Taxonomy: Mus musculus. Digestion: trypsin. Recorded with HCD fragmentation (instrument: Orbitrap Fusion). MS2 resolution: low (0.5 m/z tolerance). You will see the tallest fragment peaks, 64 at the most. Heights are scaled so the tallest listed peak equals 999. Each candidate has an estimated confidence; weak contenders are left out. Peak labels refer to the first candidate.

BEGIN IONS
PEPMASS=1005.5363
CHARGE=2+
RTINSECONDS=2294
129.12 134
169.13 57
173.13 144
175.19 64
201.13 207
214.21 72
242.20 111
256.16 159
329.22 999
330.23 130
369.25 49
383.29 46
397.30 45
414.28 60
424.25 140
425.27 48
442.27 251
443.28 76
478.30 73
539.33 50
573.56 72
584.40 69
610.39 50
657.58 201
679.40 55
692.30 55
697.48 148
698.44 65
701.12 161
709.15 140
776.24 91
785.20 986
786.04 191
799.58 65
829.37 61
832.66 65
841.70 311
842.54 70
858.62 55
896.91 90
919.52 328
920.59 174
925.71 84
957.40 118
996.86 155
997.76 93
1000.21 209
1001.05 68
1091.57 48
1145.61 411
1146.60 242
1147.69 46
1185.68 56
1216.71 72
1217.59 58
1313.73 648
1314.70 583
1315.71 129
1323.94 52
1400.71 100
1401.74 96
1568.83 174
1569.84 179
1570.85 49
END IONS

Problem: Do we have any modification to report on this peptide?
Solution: The answer is no.

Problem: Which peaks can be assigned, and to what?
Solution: 129.12 [y_1-18], 173.13 [a_2], 201.13 [b_2], 329.22 [b_3], 414.28 [a_4], 424.25 [b_4-18], 442.27 [b_4], 443.28 [b_4 iso1], 478.30 [y_4], 539.33 [b_5], 573.56 [y_10^2], 610.39 [b_6], 657.58 [y_12^2], 679.40 [b_7-18], 697.48 [b_7], 698.44 [b_7 iso1], 701.12 [y_13^2], 785.20 [y_15^2], 832.66 [y_16-18^2], 841.70 [y_16^2], 919.52 [y_8], 920.59 [y_8 iso1], 996.86 [precursor-18^2], 1091.57 [b_11], 1145.61 [y_10], 1146.60 [y_10 iso1], 1216.71 [y_11], 1217.59 [y_11 iso1], 1313.73 [y_12], 1314.70 [y_12 iso1], 1400.71 [y_13], 1401.74 [y_13 iso1], 1568.83 [y_15], 1569.84 [y_15 iso1]

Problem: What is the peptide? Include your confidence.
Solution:
- SLQLPASPAPEPSTRPAYK (99%)

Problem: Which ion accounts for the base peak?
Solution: The signal at m/z 329.22 corresponds to b_3, namely the first 3 residues (SLQ), charge 1+.